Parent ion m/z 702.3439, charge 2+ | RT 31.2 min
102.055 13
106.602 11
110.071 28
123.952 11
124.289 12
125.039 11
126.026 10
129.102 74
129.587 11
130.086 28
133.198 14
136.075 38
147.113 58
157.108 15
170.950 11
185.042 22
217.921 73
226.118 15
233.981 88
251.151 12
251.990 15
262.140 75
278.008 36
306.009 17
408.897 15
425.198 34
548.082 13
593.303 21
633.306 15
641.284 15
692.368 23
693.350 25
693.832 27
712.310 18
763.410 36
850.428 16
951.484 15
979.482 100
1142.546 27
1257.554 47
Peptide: RSYSVVASEYDK (99%)
PTMs: none
Molecular formula: C61H94N16O22
Matched intensity: 60%
Protein's organism: Mus musculus
Termini: one end was not made by the enzyme
Order not fixed by the main ion series: R1-V5
Marked peaks: 102.06 = imm(E); 129.10 = y1-H2O; 130.09 = y1-NH3; 136.08 = imm(Y); 147.11 = y1; 262.14 = y2; 425.20 = y3; 593.30 = b5; 641.28 = y5; 692.37 = b6; 693.35 = precursor-H2O++; 693.83 = precursor-NH3++; 712.31 = y6; 763.41 = b7; 850.43 = b8; 951.48 = a9; 979.48 = b9; 1142.55 = b10; 1257.55 = b11

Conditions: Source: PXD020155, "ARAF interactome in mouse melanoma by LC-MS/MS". Origin (species): Mus musculus. Sample conditions: strain: NRAS-mutated mouse melanoma cells; material: cultured melanoma cells; medium: HAM F-12 with 10% fetal bovine serum; extract: anti-ARAF immunoprecipitation, on-bead tryptic digest. Cleaved with trypsin. The instrument in this experiment was Q Exactive HF-X; ions were fragmented by HCD.